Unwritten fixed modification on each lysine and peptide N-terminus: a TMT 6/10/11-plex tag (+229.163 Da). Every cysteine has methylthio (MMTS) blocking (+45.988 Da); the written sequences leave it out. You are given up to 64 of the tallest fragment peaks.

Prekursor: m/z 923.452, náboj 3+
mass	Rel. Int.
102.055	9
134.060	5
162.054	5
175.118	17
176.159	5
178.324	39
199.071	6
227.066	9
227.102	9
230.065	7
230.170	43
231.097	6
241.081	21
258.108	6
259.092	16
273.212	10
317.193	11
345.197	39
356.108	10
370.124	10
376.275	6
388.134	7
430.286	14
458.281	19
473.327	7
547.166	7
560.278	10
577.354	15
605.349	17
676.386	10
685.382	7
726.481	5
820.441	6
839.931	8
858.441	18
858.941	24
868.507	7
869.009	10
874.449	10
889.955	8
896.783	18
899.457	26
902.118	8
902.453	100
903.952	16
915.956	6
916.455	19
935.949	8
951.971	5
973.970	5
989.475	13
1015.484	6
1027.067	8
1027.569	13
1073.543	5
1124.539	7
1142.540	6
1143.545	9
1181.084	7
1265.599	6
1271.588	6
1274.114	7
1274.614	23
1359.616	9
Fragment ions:
175.118,y_1 +R
317.193,y_3 +AA
560.278,y_5 +NE
899.457,y_8 +PIE
1142.540,y_10 +NE
1271.588,y_11 +E
858.441,y_13++ +KS
915.956,y_14++ +D
345.197,b_1 +D
458.281,b_2 +I
605.349,b_3 +F
676.386,b_4 +A
1124.539,y_10-H2O
874.449,b_6-CH4SO
989.475,b_7-CH4SO
430.286,a_2
577.354,a_3
902.118,p-CH4SO+++
102.055,imm. E
230.170,cleaved tag
858.941,y_13++ iso1
1143.545,y_10 iso1
Interpretation: DIFAM[+15.9949]DDKSENEPIENEAAR (99%)
Mods: oxidation on M5 | Molecular formula: C111[13C]8H188N28[15N]2O43S | Bonds covered: 12 of 19 | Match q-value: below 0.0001 | From protein: Succinate--CoA ligase [GDP-forming] subunit beta, mitochondrial (Suclg2, Q9Z2I8) | Organism: Mus musculus | Neutral mass: 2767.334 Da

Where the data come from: Species: Mus musculus. Sample details: strain: C57BL/6J; material: quadriceps muscle; extract: TiO2 phosphopeptide enrichment (acetyl-lysine flow-through); sex: female; mixed groups: young, aged, aged + Corylin, pooled reference. The protease used was trypsin. For these measurements the instrument was Orbitrap Fusion Lumos.